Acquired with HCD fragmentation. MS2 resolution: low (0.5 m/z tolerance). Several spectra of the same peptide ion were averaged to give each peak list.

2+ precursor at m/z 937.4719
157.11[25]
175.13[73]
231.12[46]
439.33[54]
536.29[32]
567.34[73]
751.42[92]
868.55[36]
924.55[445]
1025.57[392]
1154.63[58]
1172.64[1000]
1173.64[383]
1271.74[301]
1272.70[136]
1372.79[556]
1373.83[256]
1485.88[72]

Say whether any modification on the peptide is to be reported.
Negative.

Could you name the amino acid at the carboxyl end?
R = arginine.

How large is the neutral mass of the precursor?
Result 1872.929 Da; calc: (m/z − 1.00728) × 2.

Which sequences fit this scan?
STEAITVFTGVPTMYTR, probability 0.99

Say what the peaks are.
- y10, 1172.64
- y12, 1372.79
- y8, 924.55
- y9, 1025.57
- y10 iso1, 1173.64
- y11, 1271.74
- y12 iso1, 1373.83
- y11 iso1, 1272.70
- y6-17, 751.42
- y1, 175.13
- y13, 1485.88
- y10-18, 1154.63
- y3, 439.33
- y1-18, 157.11

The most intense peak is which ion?
m/z 1172.64 is y10: the last 10 residues (FTGVPTMYTR), charge 1+.

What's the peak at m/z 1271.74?
The signal at m/z 1271.74 is annotated y11: the last 11 residues (VFTGVPTMYTR), charge 1+.

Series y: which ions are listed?
y1, y3, y8, y9, y10, y11, y12 and y13.